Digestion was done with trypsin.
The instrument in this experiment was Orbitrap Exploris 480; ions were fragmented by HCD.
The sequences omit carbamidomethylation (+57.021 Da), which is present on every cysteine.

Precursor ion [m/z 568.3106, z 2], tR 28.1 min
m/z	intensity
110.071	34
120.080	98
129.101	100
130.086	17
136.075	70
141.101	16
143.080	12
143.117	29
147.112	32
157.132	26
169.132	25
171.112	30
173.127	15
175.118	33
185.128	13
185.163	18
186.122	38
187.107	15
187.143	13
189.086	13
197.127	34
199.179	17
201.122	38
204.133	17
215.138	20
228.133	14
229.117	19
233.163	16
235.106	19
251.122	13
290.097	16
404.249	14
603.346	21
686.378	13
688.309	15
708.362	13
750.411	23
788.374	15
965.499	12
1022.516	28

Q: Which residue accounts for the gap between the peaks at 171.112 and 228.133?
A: Delta = 57.021; match: glycine (G) (residue mass 57.021).

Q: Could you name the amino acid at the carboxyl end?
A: Lysine (K)

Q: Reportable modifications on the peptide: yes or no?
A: Modifications to report: none.

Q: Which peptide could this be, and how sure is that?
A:
#1 LGGSAFAQSLGK | 99%

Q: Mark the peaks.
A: imm F 120.080; y1-18 129.101; y1-17 130.086; a2 143.117; y1 147.112; b2 171.112; y2-18 186.122; y2-17 187.107; y2 204.133; b3 228.133; y4 404.249; y6 603.346; y7 750.411; y10 965.499; y11 1022.516

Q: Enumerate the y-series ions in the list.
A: y1, y2, y4, y6, y7, y10 and y11.

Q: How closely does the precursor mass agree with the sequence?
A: Using the theoretical m/z of 568.3089, one obtains an error of +2.9 ppm.

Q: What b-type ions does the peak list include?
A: b2 and b3.